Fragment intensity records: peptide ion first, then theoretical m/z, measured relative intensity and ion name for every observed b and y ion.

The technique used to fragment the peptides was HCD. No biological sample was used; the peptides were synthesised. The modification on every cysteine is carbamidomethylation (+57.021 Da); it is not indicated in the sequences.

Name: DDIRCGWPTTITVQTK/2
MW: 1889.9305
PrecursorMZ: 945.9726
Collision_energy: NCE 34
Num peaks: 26
147.113 38 y(1)
231.061 2 b(2)
248.160 64 y(2)
344.145 4 b(3)
376.219 30 y(3)
475.287 21 y(4)
500.246 12 b(4)
500.719 10 b(8)++
551.243 4 b(9)++
576.335 29 y(5)
601.767 5 b(10)++
660.277 4 b(5)
689.419 8 y(6)
708.832 8 b(12)++
717.298 10 b(6)
758.367 3 b(13)++
774.404 4 y(13)++
790.467 4 y(7)
830.946 43 y(14)++
903.378 100 b(7)
988.567 18 y(9)
1101.478 16 b(9)
1202.526 19 b(10)
1315.610 12 b(11)
1416.658 9 b(12)
1515.726 4 b(13)

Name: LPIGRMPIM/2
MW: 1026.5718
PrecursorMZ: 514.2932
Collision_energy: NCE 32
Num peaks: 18
150.058 16 y(1)
211.144 25 b(2)
324.228 1 b(3)
334.699 6 b(6)++
360.195 5 y(3)
383.226 33 b(7)++
409.225 2 y(7)++
439.768 3 b(8)++
457.751 100 y(8)++
491.236 1 y(4)
537.351 3 b(5)
647.337 2 y(5)
668.391 14 b(6)
704.358 75 y(6)
765.444 16 b(7)
817.442 77 y(7)
878.528 7 b(8)
914.495 39 y(8)

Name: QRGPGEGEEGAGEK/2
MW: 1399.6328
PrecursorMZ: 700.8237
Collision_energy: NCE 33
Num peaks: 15
147.113 84 y(1)
285.167 37 b(2)
333.177 100 y(3)
461.235 53 y(5)
499.220 26 b(10)++
590.278 26 y(6)
625.305 21 b(6)
776.342 37 y(8)
811.369 58 b(8)
940.412 42 b(9)
997.433 32 b(10)
1068.470 58 b(11)
1116.480 26 y(12)
1125.492 42 b(12)
1254.535 74 b(13)